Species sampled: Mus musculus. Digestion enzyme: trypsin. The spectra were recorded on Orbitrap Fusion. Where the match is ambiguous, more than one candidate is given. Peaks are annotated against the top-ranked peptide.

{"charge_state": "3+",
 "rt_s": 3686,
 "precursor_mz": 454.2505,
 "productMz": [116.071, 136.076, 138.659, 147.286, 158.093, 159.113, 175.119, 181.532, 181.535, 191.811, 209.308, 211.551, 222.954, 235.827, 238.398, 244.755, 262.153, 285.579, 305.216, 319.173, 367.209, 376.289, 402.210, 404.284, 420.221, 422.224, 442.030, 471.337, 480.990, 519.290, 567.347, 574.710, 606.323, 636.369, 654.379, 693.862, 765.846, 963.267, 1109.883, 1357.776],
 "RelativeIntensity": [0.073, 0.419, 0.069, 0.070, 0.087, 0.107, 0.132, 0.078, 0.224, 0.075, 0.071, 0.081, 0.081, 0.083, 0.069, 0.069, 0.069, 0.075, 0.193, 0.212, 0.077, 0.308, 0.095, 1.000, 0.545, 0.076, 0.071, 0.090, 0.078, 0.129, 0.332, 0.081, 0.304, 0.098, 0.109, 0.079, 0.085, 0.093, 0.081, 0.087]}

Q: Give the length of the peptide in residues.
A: Its length is 10 residues.

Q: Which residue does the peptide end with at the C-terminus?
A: That is arginine (R).

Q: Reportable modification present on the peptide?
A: Yes. Modification list: a TMTpro tag on the N-terminus.

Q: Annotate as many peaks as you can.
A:
b1: 404.284
y4: 420.221
immonium Y: 136.076
b2: 567.347
a1: 376.289
y6: 606.323
y3: 319.173
intact tag: 305.216
y1: 175.119
y5: 519.290
b3: 654.379
b3-H2O: 636.369
y4-H2O: 402.210
y1-NH3: 158.093
y2: 262.153

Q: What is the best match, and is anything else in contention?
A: [TMTpro]-VYSTSVTGSR (very high, 99%)

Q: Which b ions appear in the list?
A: b1, b2 and b3.

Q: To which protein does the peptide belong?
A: SH3 domain-binding glutamic acid-rich-like protein 3 (Sh3bgrl3, Q91VW3), residues 6 to 15.